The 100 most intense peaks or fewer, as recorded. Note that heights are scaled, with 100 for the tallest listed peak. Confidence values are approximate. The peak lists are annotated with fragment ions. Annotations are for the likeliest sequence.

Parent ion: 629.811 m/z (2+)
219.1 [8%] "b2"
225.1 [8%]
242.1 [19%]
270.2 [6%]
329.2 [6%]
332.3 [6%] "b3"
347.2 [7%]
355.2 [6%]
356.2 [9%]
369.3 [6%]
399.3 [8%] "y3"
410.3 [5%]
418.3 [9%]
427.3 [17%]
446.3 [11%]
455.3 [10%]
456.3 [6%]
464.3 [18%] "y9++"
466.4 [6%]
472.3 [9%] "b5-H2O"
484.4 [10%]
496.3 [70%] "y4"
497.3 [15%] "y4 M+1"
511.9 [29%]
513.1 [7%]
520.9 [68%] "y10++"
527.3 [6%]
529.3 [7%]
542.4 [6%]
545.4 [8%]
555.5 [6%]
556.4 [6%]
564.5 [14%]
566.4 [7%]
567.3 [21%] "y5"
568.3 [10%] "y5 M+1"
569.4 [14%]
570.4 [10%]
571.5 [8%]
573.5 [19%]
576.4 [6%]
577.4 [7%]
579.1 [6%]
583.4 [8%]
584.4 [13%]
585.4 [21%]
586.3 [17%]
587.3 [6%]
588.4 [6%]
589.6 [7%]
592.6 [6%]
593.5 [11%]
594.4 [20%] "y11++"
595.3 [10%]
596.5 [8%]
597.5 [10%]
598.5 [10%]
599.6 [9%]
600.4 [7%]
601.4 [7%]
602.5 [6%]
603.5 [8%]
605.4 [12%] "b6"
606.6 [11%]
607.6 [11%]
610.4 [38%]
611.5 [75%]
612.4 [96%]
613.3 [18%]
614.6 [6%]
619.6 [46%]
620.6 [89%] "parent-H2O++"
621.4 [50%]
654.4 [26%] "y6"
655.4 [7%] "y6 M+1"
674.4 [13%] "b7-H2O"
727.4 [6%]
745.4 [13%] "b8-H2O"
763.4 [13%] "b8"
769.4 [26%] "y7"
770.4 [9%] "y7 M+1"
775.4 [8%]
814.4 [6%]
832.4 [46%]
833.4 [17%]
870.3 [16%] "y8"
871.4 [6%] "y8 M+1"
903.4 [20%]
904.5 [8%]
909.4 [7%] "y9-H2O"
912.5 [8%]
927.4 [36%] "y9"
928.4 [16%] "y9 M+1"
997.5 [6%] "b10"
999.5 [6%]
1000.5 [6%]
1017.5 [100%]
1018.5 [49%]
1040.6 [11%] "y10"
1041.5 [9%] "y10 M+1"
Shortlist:
1. AFLGTDSAPHSR (prob. 99%)
Molecular formula: C54H83N17O18
Calculated mass: 1257.6102 Da
Intensity explained: 34%
Bond coverage: 10 of 11
Observed mass: 1257.607 Da

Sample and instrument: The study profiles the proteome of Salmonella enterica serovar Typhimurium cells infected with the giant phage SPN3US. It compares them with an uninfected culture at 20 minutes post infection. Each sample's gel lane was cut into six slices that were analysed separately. Cleaved with trypsin. Instrument of acquisition: LTQ Orbitrap Velos. MS2 resolution: low (0.5 m/z tolerance).